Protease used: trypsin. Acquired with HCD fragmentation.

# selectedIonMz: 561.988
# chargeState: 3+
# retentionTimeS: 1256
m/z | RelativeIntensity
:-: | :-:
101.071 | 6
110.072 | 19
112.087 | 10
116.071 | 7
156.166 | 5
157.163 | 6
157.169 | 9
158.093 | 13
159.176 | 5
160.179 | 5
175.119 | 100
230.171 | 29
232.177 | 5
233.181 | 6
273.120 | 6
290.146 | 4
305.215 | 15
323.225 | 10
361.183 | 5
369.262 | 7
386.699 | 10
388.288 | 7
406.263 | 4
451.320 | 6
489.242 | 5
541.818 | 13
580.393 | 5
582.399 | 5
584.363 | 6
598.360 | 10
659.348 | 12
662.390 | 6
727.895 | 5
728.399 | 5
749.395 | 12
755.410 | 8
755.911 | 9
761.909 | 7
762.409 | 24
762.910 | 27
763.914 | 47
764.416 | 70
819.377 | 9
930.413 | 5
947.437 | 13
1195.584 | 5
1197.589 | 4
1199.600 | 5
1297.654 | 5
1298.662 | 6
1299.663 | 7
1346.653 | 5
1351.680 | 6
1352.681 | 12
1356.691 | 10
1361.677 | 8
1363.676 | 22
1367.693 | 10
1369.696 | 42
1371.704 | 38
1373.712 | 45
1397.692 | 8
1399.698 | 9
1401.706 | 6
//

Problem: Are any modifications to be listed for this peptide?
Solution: Yes. Modification list: a TMTpro tag on the N-terminus, a TMTpro tag on K1 and carbamidomethylation on C3.

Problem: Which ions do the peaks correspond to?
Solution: [(175.119, "y1 +R"), (290.146, "y2 +D"), (361.183, "y3 +A"), (489.242, "y4 +Q"), (659.348, "y6 +GL"), (819.377, "y7 +C(cam)"), (947.437, "y8 +Q"), (369.262, "b1^2 +(tmtpro)-K(tmtpro)"), (541.818, "b4^2 +QC(cam)G"), (598.360, "b5^2 +L"), (662.390, "b6^2 +Q"), (158.093, "y1-NH3"), (273.120, "y2-NH3"), (930.413, "y8-NH3"), (101.071, "Imm-Q"), (112.087, "Imm-R-NH3"), (305.215, "cleaved tag")]

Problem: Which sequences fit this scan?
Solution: (tmtpro)-K(tmtpro)QC(cam)GLQADR
Confidence in the match: 99%
Not ruled out: n/a

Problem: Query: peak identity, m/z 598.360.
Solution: The peak at m/z 598.360 is the ion b5^2, which here means the first 5 residues (KQCGL), charge 2+.